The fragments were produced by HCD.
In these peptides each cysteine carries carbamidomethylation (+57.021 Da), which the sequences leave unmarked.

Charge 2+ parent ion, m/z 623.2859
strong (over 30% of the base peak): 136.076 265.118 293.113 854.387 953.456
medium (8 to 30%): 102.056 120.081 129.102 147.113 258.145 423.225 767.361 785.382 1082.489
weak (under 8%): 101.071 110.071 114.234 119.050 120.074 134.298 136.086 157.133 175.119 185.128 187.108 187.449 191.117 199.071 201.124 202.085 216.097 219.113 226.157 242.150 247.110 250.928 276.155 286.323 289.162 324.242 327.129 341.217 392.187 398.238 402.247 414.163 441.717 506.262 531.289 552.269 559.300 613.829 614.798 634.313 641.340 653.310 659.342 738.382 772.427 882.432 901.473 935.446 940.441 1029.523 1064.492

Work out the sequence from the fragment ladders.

Precursor (2+) at m/z 623.2859: neutral mass 1244.557 Da.

y ladder as read from the C-terminus, with water plus a proton (19.018) as the base:
y1 147.113: +128.095 = K
y2 276.155: +129.042 = E
y3 423.225: +147.070 = F
y4 552.269: +129.044 = E
y5 653.310: +101.041 = T
y6 767.361: +114.051 = N
y7 854.387: +87.026 = S
y8 953.456: +99.069 = V
y9 1082.489: +129.033 = E
Going from the last y ion to the whole peptide (MH+): 163.08 = Y

For the b series, read from the N-terminus and start from a proton (1.007):
b2 293.113: +292.106 = a gap that could be E + Y
b3 392.187: +99.074 = V

YEVSNTEFEK matches; calculated mass 1244.556 Da.

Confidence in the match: firm
Assignments:
102.06,imm(E)
120.08,imm(F)
129.10,y1-H2O
136.08,imm(Y)
147.11,y1
187.11,int. VS
216.10,int. NT
258.15,y2-H2O
265.12,a2
276.16,y2
293.11,b2
392.19,b3
423.23,y3
552.27,y4
653.31,y5
767.36,y6
854.39,y7
935.45,y8-H2O
953.46,y8
1064.49,y9-H2O
1082.49,y9